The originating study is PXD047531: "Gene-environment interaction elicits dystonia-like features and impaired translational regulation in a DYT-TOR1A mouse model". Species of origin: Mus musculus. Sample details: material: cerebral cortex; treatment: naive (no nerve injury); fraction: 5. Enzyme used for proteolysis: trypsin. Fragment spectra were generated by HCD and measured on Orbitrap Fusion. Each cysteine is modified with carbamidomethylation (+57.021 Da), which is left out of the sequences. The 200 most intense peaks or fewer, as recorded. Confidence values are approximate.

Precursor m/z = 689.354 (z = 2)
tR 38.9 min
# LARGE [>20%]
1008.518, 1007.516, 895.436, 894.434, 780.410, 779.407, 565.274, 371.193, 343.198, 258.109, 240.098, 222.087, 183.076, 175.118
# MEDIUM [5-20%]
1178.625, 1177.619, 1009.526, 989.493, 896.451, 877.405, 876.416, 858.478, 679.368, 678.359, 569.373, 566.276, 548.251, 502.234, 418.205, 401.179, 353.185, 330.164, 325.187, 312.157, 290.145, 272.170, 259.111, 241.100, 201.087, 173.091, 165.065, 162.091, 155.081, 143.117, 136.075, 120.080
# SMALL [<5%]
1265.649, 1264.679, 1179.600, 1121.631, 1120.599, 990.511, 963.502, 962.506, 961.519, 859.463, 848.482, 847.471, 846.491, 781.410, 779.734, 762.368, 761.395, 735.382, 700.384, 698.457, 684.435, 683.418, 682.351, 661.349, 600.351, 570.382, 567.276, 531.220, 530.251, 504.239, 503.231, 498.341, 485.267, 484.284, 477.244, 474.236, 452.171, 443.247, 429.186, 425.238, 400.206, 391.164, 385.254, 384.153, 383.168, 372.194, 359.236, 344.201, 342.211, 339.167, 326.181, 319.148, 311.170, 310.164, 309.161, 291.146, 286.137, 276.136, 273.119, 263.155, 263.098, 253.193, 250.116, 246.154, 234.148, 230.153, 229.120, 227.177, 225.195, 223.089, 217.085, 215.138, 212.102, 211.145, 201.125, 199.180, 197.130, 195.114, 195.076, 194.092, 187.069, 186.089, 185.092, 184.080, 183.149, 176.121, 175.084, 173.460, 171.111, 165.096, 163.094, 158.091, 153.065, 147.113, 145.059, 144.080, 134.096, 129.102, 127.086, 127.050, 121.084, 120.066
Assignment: [+42.0106]-ASGIIDTLFQDR
Assignment confidence: good
Modified residues: acetylation on the N-terminus
Molecular formula: C60H96N16O21
Matched intensity: 74%
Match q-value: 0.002
Taxon: Mus musculus
Residues whose order the peaks leave open: A1-S2
Fragment matches:
  120.080 immonium F
  121.084 immonium F isotope
  127.050 int. SG-H2O
  143.117 int. GI-CO
  145.059 int. SG
  158.091 y(1)-NH3
  171.111 int. GI
  173.091 a(2)
  175.118 y(1)
  176.121 y(1) isotope
  183.076 b(2)-H2O
  184.080 b(2)-H2O isotope
  197.130 int. TL-H2O
  199.180 int. II-CO
  201.087 b(2)
  201.125 int. ID-CO
  215.138 int. TL
  227.177 int. II
  229.120 int. ID
  240.098 b(3)-H2O
  241.100 b(3)-H2O isotope
  258.109 b(3)
  259.111 b(3) isotope
  273.119 y(2)-NH3
  276.136 int. FQ
  290.145 y(2)
  291.146 y(2) isotope
  312.157 int. IDT-H2O
  330.164 int. IDT
  343.198 a(4)
  344.201 a(4) isotope
  353.185 b(4)-H2O
  371.193 b(4)
  372.194 b(4) isotope
  391.164 int. FQD
  401.179 y(3)-NH3
  418.205 y(3)
  443.247 int. IIDT
  548.251 y(4)-NH3
  565.274 y(4)
  566.276 y(4) isotope
  567.276 y(4) 2nd isotope
  678.359 y(5)
  679.368 y(5) isotope
  761.395 y(6)-H2O
  779.407 y(6)
  780.410 y(6) isotope
  781.410 y(6) 2nd isotope
  876.416 y(7)-H2O
  877.405 y(7)-NH3
  894.434 y(7)
  895.436 y(7) isotope
  1007.516 y(8)
  1008.518 y(8) isotope
  1009.526 y(8) 2nd isotope
  1120.599 y(9)
  1177.619 y(10)
  1178.625 y(10) isotope